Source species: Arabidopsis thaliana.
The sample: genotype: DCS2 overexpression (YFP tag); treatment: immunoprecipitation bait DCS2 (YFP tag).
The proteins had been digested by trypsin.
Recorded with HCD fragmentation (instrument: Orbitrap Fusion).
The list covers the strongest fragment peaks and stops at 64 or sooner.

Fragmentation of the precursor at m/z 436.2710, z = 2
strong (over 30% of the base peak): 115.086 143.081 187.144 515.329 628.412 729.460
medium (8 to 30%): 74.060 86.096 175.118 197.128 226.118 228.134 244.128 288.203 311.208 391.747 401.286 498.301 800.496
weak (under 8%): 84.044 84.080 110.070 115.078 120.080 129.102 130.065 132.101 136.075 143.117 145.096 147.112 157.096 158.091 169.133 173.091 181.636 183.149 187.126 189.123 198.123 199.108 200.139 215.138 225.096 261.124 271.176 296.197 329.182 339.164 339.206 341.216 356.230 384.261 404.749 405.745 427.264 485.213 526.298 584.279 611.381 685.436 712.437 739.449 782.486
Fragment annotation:
| m/z | ion |
|---|---|
| 175.118 | y1 |
| 288.203 | y2 |
| 401.286 | y3 |
| 515.329 | y4 |
| 628.412 | y5 |
| 729.460 | y6 |
| 800.496 | y7 |
| 143.081 | b2 |
| 244.128 | b3 |
| 158.091 | y1-NH3 |
| 271.176 | y2-NH3 |
| 384.261 | y3-NH3 |
| 498.301 | y4-NH3 |
| 611.381 | y5-NH3 |
| 712.437 | y6-NH3 |
| 356.230 | y6-H2O++ |
| 782.486 | y7-H2O |
| 391.747 | y7-H2O++ |
| 226.118 | b3-H2O |
| 339.206 | b4-H2O |
| 115.086 | a2 |
| 427.264 | precursor-H2O++ |
| 145.096 | int. AT-CO |
| 173.091 | int. AT |
| 187.144 | int. TL-CO |
| 197.128 | int. TL-H2O |
| 200.139 | int. LN-CO |
| 215.138 | int. TL |
| 228.134 | int. LN |
| 329.182 | int. TLN |
| 341.216 | int. LNL |
| 74.060 | imm T |
| 86.096 | imm L/I |
Plausible peptides:
- AATLNLLR (confident, 99%)
PTMs: none
Elemental formula: C38H70N12O11
Share of listed intensity explained: 80%
Cleavages seen: 7 of 7
Specificity: one end was not made by the enzyme
Residues whose order the peaks leave open: none